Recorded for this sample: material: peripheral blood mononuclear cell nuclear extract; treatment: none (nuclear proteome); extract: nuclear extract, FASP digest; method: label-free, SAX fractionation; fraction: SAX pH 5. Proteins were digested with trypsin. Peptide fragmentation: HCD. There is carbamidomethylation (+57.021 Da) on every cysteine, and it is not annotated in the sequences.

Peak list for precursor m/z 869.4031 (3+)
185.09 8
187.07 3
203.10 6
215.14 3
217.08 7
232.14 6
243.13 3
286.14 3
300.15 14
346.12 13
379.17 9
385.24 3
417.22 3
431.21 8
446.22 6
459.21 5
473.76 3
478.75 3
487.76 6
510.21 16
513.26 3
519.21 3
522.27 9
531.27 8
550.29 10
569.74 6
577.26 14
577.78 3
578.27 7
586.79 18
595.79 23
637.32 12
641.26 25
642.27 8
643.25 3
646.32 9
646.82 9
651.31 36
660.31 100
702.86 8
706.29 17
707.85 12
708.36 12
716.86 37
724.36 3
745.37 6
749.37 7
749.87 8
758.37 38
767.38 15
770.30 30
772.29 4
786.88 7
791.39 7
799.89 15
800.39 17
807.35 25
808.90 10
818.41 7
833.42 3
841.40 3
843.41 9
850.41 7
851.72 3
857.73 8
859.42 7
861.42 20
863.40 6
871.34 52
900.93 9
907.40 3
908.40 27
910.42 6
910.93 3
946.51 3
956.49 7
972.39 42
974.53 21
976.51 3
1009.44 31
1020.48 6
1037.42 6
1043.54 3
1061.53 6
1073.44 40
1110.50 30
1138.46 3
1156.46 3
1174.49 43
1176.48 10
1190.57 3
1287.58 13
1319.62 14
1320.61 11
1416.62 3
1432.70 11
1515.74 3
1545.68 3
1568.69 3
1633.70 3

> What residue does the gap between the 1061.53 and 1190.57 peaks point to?
The interval measures 129.04 and matches glutamate (E), residue mass 129.04.

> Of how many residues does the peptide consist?
23 amino acid residues.

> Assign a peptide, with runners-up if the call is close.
{"EGLLHSSHISEELTTTTEMMM[Oxidation]GR": 0.95}

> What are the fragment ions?
y2 (232.14); y3 (379.17); y4 (510.21); y5 (641.26); y6 (770.30); y7 (871.34); y8 (972.39); y9 (1073.44); y10 (1174.49); y11 (1287.58); y12 (1416.62); b2 (187.07); b3 (300.15); b5 (550.29); b7 (724.36); b8 (861.42); b8^2+ (431.21); b9^2+ (487.76); b10 (1061.53); b10^2+ (531.27); b11 (1190.57); b11^2+ (595.79); b12 (1319.62); b12^2+ (660.31); b13 (1432.70); b13^2+ (716.86); b14^2+ (767.38); y4-CH4SO (446.22); y5-CH4SO (577.26); y7-CH4SO (807.35); y8-CH4SO (908.40); y9-CH4SO (1009.44); y10-CH4SO (1110.50); y10-H2O (1156.46); y14-CH4SO (1568.69); b8-H2O (843.41); b9-H2O (956.49); b9-H2O^2+ (478.75); b10-H2O (1043.54); b10-H2O^2+ (522.27); b11-H2O^2+ (586.79); b12-H2O^2+ (651.31); b13-H2O^2+ (707.85); b14-H2O (1515.74); b14-H2O^2+ (758.37); b15-H2O^2+ (808.90); b16-H2O^2+ (859.42); a8 (833.42); precursor-H2O^3+ (863.40); internal TT-H2O (185.09); internal TT (203.10); internal LT (215.14); internal SE (217.08); internal EL (243.13); internal SEE (346.12); internal ISEE (459.21)

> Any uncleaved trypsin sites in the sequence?
No site was missed.

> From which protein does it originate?
Beta-parvin (PARVB, Q9HBI1), residues 214 to 236.